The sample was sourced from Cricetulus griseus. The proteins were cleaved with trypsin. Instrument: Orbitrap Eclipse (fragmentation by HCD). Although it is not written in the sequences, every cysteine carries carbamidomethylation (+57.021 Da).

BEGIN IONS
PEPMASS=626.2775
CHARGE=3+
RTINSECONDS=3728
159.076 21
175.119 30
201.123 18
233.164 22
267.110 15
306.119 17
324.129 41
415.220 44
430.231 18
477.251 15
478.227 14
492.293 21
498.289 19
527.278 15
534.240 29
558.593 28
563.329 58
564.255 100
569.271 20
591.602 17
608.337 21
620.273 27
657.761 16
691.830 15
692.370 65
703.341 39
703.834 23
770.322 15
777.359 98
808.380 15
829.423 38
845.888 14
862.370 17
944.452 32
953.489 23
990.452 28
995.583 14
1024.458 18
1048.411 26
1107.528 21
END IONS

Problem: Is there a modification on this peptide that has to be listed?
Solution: No modifications to list.

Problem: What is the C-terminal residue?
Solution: Arginine (R).

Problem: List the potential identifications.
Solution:
- DAHGNFQYDHEAFLGR (secure)

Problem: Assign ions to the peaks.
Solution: 159.076 a2; 175.119 y1; 267.110 int. HE; 306.119 b3-18; 324.129 b3; 415.220 y7^2; 492.293 y4; 563.329 y5; 620.273 p-18^3; 657.761 b11^2; 691.830 y11^2; 692.370 y6; 770.322 b7; 777.359 y13^2; 829.423 y7; 845.888 y14^2; 944.452 y8; 1048.411 b9; 1107.528 y9

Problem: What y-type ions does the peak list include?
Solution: y1, y4, y5, y6, y7, y8, y9, y11, y13 and y14.

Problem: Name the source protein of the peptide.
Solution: Reticulocalbin-3 (A0A8C2LGE9), residues 47 to 62; number of other genes with the same peptide: 2.